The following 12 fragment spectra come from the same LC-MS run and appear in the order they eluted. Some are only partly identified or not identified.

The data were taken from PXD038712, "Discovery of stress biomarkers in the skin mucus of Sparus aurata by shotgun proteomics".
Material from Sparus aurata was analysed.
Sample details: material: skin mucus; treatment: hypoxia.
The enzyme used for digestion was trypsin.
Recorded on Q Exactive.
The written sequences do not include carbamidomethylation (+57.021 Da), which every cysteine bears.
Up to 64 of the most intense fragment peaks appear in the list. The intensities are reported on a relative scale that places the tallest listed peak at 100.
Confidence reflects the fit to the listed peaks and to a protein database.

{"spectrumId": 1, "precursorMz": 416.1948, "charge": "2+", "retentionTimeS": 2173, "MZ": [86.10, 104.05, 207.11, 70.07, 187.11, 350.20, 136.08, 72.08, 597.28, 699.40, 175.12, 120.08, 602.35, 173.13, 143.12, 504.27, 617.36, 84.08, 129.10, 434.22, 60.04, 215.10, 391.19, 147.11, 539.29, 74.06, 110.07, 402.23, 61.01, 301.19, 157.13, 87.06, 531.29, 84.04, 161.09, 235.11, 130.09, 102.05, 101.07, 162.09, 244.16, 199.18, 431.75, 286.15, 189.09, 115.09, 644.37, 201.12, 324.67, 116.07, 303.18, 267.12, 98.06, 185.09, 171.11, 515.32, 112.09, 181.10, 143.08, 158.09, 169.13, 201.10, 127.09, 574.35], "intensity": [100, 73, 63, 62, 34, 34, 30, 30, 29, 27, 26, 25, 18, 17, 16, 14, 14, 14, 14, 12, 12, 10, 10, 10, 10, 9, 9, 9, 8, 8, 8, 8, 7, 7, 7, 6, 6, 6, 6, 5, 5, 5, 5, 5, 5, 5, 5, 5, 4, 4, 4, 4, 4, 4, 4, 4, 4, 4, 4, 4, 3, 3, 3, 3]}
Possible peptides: unknown
Neutral mass: 830.375 Da
A peptide near this m/z would explain some peaks: MPSITGPK/2 at m/z 415.73, with 147.11 = y1 | 244.16 = y2 | 301.19 = y3 | 402.23 = y4 | 515.32 = y5 | 602.35 = y6 | 699.40 = y7

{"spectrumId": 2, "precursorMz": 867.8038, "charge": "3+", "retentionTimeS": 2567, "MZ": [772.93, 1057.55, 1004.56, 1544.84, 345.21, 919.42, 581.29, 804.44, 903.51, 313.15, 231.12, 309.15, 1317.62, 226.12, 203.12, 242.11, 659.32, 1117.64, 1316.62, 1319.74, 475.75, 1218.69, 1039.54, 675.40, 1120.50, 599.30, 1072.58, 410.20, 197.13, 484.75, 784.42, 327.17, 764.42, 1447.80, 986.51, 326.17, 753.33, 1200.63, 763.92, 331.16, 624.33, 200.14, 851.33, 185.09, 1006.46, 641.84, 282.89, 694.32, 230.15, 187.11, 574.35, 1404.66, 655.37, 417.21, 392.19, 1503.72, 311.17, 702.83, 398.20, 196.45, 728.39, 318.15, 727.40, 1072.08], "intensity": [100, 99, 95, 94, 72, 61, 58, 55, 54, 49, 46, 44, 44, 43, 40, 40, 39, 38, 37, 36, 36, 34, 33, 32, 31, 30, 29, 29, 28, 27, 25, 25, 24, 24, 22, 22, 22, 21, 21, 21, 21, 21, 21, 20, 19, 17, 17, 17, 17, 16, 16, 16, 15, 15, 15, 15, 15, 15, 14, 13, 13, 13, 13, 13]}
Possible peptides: no confident match
Neutral mass: 2600.390 Da
A peptide near this m/z would explain some peaks: VMVSPVNSPGATASCQK/2 at m/z 866.92, with 231.12 = b2 | 417.21 = b4 | 694.32 = y6 | 919.42 = y9 | 1006.46 = y10 | 1316.62 = y13

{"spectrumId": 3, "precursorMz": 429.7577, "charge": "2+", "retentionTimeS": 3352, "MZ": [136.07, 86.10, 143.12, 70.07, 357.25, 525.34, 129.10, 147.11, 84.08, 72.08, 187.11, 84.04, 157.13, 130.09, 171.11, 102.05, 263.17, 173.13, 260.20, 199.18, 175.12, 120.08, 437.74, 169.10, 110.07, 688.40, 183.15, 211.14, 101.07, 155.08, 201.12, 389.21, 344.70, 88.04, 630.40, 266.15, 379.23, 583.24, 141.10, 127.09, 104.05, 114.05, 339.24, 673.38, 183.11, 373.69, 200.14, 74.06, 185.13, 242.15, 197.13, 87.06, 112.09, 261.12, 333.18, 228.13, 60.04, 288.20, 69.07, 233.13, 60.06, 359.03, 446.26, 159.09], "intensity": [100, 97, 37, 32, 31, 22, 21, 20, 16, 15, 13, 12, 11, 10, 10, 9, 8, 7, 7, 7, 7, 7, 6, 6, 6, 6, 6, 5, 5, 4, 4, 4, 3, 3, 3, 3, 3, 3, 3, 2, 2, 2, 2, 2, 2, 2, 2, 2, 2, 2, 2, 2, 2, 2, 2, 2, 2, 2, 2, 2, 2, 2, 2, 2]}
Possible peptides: {"GLYPAPLK": "tentative, 60%", "another sequence or form": "tentative, 40%"}
Neutral mass: 857.501 Da
Fragment matches: 70.07 = imm P | 84.08 = imm K-NH3 | 86.10 = imm L/I | 129.10 = y1-H2O | 130.09 = y1-NH3 | 136.07 = imm Y | 141.10 = int PA-CO | 143.12 = a2 | 147.11 = y1 | 169.10 = int PA | 171.11 = b2 | 183.15 = int PL-CO | 211.14 = int PL | 233.13 = int YP-CO | 260.20 = y2 | 261.12 = int YP | 263.17 = y5(2+) | 266.15 = int PAP | 339.24 = y3-H2O | 344.70 = y6(2+) | 357.25 = y3 | 379.23 = int PAPL | 525.34 = y5 | 688.40 = y6

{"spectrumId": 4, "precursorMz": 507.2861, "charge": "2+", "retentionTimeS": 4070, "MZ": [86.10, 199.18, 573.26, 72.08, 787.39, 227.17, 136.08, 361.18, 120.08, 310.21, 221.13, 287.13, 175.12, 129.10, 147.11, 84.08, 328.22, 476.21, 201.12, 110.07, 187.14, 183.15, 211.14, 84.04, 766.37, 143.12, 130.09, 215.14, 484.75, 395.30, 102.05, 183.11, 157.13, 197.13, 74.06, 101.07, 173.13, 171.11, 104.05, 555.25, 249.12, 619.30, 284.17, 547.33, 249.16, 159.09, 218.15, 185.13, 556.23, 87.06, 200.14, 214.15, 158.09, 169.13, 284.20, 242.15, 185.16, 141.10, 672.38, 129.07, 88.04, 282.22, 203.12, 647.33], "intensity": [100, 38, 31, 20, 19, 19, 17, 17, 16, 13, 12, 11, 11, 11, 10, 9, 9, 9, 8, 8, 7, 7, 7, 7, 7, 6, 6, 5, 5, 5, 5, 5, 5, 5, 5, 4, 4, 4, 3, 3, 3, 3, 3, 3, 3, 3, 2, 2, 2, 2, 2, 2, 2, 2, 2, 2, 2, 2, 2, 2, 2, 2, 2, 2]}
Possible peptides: not identified
Neutral mass: 1012.558 Da

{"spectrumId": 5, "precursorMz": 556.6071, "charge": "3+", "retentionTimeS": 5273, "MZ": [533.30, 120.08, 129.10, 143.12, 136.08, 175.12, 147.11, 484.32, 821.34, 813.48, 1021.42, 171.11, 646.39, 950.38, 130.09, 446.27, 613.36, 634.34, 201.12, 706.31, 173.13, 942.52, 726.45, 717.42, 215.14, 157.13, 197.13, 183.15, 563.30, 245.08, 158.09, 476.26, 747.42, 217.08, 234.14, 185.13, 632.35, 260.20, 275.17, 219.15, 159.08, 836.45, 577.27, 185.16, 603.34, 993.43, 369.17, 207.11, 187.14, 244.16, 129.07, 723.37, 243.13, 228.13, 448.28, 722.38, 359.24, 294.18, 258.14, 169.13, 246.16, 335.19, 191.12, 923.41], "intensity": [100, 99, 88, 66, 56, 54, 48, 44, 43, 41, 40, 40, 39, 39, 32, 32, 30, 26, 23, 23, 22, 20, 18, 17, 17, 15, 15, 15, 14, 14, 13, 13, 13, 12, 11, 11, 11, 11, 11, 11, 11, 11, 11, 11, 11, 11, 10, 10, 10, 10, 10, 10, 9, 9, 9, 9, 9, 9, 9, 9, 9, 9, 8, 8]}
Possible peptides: unidentified
Neutral mass: 1666.799 Da
A peptide near this m/z would explain some peaks: NQEHLATELADLTSK/3 at m/z 557.28, with 147.11 = y1 | 234.14 = y2 | 335.19 = y3 | 448.28 = y4 | 563.30 = y5 | 634.34 = y6 | 747.42 = y7

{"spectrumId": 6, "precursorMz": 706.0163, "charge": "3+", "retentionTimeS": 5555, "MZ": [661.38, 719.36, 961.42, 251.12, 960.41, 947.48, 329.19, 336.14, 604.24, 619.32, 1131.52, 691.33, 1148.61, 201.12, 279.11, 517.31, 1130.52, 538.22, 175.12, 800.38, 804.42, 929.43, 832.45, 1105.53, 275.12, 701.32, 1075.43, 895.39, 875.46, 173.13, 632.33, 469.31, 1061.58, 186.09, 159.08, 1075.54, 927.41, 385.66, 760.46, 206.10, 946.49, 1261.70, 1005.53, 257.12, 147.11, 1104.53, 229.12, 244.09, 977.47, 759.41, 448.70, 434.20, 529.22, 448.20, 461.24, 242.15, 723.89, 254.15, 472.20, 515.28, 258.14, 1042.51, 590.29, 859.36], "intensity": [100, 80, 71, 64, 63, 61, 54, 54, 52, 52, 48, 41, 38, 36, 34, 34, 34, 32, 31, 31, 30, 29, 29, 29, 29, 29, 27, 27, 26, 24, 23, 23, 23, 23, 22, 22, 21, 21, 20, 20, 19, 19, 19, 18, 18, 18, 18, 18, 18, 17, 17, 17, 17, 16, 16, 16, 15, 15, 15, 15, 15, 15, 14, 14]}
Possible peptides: no reliable match
Neutral mass: 2115.027 Da

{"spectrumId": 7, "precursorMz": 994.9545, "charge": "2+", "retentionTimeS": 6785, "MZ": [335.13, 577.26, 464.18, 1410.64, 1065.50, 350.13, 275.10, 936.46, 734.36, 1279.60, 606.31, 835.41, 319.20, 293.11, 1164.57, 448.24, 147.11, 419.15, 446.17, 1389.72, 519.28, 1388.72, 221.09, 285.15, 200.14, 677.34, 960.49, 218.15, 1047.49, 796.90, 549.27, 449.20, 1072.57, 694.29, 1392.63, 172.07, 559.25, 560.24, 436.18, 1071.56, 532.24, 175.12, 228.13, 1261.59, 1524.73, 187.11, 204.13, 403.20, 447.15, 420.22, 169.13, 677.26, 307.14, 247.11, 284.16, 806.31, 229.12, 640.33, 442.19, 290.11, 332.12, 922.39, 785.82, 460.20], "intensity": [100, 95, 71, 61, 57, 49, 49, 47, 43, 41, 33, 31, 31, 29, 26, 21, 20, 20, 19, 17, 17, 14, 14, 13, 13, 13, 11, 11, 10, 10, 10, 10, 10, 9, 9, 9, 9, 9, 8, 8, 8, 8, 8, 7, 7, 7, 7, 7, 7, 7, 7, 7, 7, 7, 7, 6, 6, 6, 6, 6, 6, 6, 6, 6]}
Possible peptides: unknown
Neutral mass: 1987.894 Da

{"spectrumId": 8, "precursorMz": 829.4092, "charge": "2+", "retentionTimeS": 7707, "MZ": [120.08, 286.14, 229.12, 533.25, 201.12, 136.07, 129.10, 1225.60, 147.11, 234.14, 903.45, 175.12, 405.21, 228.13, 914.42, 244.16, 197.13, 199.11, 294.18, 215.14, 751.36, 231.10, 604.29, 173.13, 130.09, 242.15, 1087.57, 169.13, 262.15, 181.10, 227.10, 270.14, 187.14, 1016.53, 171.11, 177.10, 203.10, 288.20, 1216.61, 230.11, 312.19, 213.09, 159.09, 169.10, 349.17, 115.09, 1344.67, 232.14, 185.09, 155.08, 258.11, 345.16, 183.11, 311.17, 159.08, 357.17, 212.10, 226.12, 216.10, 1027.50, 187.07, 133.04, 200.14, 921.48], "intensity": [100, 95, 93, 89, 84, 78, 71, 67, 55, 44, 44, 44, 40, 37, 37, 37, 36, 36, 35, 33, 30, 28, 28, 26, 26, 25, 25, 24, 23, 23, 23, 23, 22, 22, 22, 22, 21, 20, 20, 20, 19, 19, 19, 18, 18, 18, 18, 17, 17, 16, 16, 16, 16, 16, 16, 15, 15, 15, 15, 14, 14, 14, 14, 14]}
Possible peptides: no reliable match
Neutral mass: 1656.804 Da

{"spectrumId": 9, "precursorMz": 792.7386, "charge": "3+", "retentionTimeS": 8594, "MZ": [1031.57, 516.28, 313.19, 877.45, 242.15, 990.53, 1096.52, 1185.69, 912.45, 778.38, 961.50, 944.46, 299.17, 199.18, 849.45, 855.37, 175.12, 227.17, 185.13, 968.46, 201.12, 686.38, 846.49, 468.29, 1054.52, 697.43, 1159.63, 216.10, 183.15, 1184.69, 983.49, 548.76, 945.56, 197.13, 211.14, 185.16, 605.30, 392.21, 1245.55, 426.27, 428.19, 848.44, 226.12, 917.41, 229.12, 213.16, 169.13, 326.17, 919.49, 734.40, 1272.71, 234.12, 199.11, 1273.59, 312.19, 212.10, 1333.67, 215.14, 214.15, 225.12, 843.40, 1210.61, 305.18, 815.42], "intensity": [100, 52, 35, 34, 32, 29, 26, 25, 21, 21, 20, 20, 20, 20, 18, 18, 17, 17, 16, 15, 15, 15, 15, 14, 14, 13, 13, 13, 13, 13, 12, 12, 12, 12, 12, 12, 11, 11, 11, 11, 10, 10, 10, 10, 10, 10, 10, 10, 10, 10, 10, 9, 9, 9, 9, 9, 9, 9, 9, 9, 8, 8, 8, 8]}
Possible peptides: {"HDQLGLGGVLLDDVEEGLPNSAK": "fairly confident, 90%"}
Elemental formula: C102H166N28O37
Calculated monoisotopic mass: 2375.1969 Da
Error: -1.2 ppm
Bond coverage: 10 of 22
Protein's organism: Sparus aurata
Neutral mass: 2375.194 Da
Stretches of unproven order: H1-G8, G17-L18, P19-N20, S21-K23
Fragment matches: 201.12 = y2-NH3 | 299.17 = int QLG | 305.18 = y3 | 516.28 = y5 | 686.38 = y7 | 778.38 = b8 | 815.42 = y8 | 877.45 = b9 | 944.46 = y9 | 990.53 = b10 | 1273.59 = y12 | 1333.67 = b13
Looks chimeric with: ALQLQPSLPLAFMR/2 at m/z 792.95, with 175.12 = y1 | 185.13 = b2 | 313.19 = b3 | 426.27 = b4 | 734.40 = y6 | 1031.57 = y9 | 1159.63 = y10 | 1272.71 = y11

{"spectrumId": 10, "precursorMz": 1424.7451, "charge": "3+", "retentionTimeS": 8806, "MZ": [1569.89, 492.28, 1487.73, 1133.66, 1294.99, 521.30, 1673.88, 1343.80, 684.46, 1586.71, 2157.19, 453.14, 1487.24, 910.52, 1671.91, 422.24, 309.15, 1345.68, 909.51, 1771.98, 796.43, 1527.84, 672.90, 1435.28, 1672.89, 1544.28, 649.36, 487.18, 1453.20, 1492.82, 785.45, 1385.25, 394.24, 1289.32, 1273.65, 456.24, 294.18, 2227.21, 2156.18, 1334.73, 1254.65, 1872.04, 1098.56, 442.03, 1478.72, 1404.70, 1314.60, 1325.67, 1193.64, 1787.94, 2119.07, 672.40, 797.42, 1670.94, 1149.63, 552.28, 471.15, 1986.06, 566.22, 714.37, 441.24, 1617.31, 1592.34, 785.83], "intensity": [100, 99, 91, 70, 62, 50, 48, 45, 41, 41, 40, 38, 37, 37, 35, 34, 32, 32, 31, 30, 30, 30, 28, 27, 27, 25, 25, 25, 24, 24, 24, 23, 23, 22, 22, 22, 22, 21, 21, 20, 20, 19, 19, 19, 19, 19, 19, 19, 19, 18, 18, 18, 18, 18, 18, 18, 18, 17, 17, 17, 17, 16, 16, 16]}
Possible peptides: unassigned
Neutral mass: 4271.213 Da

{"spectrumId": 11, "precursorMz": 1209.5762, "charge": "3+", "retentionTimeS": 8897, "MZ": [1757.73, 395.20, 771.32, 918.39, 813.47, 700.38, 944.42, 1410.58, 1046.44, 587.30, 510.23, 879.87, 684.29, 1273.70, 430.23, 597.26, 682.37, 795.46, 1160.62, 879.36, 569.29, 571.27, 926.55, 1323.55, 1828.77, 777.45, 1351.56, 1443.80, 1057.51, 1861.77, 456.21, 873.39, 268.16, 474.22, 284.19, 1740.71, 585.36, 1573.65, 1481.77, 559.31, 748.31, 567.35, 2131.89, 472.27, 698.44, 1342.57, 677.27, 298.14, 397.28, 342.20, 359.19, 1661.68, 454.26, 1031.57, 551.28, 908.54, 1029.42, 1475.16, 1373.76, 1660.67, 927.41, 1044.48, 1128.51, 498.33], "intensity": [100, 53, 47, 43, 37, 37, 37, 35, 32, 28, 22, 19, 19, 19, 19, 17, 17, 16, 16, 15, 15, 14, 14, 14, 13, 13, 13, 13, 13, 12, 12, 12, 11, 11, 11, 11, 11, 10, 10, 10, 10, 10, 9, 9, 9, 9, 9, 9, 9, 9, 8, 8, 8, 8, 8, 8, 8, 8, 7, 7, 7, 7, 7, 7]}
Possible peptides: not identified
Neutral mass: 3625.707 Da

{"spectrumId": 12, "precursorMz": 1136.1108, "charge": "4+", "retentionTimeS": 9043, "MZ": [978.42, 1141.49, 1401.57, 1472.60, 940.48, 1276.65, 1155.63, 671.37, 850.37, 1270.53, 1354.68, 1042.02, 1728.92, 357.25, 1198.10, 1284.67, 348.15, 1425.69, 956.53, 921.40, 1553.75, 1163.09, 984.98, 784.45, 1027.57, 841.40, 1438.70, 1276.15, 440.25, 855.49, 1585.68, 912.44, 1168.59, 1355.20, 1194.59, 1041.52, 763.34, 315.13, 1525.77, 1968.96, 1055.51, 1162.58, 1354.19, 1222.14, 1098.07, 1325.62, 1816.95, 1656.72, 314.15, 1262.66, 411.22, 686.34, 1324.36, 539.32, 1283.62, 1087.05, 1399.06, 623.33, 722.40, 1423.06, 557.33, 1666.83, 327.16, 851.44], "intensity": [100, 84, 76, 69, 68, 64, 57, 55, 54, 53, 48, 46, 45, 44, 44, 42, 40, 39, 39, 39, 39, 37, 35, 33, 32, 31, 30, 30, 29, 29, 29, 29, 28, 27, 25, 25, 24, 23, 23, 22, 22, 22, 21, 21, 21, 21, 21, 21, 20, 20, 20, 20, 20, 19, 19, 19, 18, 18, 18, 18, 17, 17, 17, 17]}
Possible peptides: unknown
Neutral mass: 4540.414 Da